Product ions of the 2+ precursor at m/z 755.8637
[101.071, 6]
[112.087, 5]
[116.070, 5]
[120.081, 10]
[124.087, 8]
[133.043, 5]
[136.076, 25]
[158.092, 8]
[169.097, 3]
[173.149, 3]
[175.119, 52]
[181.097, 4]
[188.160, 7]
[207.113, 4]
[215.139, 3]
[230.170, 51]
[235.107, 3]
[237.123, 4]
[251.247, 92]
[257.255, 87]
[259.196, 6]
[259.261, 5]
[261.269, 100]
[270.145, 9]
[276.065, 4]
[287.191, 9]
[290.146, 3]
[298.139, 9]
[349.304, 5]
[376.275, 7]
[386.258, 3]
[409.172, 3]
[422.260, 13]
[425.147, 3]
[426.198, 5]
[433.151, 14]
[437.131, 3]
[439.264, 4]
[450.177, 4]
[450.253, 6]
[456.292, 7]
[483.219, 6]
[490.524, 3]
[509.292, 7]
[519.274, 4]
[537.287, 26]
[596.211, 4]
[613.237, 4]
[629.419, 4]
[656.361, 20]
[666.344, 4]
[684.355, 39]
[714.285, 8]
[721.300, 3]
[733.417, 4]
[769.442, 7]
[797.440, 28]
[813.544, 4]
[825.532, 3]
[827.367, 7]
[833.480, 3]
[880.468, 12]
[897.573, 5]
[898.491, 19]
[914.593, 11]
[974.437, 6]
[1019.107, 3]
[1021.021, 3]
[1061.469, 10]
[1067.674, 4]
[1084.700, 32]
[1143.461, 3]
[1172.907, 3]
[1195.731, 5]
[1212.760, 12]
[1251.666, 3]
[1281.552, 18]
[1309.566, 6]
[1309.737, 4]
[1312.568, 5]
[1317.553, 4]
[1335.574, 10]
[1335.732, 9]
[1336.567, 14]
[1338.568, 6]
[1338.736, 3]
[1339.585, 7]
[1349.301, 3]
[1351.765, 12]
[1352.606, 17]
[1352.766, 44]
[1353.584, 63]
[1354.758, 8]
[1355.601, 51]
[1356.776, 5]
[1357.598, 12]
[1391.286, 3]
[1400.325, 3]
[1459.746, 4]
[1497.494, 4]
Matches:
- [TMT6plex]-GYSFITYC[Carbamidomethyl]DR	99%
Calculated mass: 1509.7125 Da; Explained intensity: 34%; From protein: Heterogeneous nuclear ribonucleoprotein R (MGAL_10B033442, A0A8B6EPK5); Species: Mytilus galloprovincialis; Observed mass: 1509.713 Da
Annotated peaks:
imm R-NH3	112.087
imm F	120.081
imm C(cam)	133.043
imm Y	136.076
y1-NH3	158.092
y1	175.119
intact tag	230.170
a1	259.196
b1	287.191
y2	290.146
a2	422.260
int TYC[Carbamidomethyl]	425.147
y3-NH3	433.151
y3	450.177
b2	450.253
a3	509.292
b3-H2O	519.274
b3	537.287
y4-NH3	596.211
y4	613.237
a4	656.361
b4-H2O	666.344
b4	684.355
y5	714.285
a5	769.442
b5	797.440
y6	827.367
b6-H2O	880.468
b6	898.491
y7	974.437
y8	1061.469

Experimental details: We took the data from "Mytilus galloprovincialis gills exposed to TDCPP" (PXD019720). Biological source: Mytilus galloprovincialis. Recorded for this sample: run type: fraction series; material: gills; mixed conditions: control, solvent control (acetone) and TDCPP 10 µg/L at 7 and 28 days; extract: high pH reversed-phase peptide fraction; fraction: fraction 4. The protease here was trypsin. Data acquired on LTQ Orbitrap Elite.